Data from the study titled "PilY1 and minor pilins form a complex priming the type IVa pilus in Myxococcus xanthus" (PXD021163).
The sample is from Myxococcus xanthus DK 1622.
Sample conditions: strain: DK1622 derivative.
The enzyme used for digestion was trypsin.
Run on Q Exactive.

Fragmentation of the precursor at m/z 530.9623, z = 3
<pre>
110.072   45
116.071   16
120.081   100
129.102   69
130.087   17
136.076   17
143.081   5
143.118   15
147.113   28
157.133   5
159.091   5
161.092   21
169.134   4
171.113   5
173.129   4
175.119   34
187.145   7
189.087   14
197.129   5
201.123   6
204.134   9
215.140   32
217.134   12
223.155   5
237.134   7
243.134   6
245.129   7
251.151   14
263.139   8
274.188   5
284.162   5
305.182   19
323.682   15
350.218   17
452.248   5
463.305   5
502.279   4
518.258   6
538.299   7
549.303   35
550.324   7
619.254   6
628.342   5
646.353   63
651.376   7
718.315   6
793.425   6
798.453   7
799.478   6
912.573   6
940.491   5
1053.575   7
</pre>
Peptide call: TSLVHLFFPPFTGK (99%)
Modified residues: none
Theoretical neutral mass: 1589.8606 Da
Mass error: +2.8 ppm
Explained intensity: 73%
Bonds covered: 10 of 13
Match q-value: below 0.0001
Protein match: Aldehyde dehydrogenase (MXAN_0625, Q1DEN0)
Protein positions: 453-466
Organism: Myxococcus xanthus
Observed mass: 1589.865 Da
Order not fixed by the main ion series: T1-S2, L3-H5
Fragment annotation:
<pre>
110.072   45 Imm-H
116.071   16 unknown
120.081   100 Imm-F
129.102   69 y1-18
130.087   17 y1-17
136.076   17 unknown
143.081   5 unknown
143.118   15 unknown
147.113   28 y1
157.133   5 unknown
159.091   5 unknown
161.092   21 a2
169.134   4 unknown
171.113   5 unknown
173.129   4 internal-SL-28
175.119   34 unknown
187.145   7 unknown
189.087   14 b2
197.129   5 unknown
201.123   6 internal-SL
204.134   9 y2
215.140   32 unknown
217.134   12 internal-FP-28
223.155   5 internal-HL-28
237.134   7 internal-VH
243.134   6 unknown
245.129   7 internal-FP
251.151   14 internal-HL
263.139   8 unknown
274.188   5 unknown
284.162   5 b3-18
305.182   19 y3
323.682   15 y6^2
350.218   17 internal-LVH
452.248   5 y4
463.305   5 internal-LVHL
502.279   4 unknown
518.258   6 unknown
538.299   7 b5
549.303   35 y5
550.324   7 unknown
619.254   6 unknown
628.342   5 y6-18
646.353   63 y6
651.376   7 b6
718.315   6 unknown
793.425   6 y7
798.453   7 b7
799.478   6 unknown
912.573   6 unknown
940.491   5 y8
1053.575   7 y9
</pre>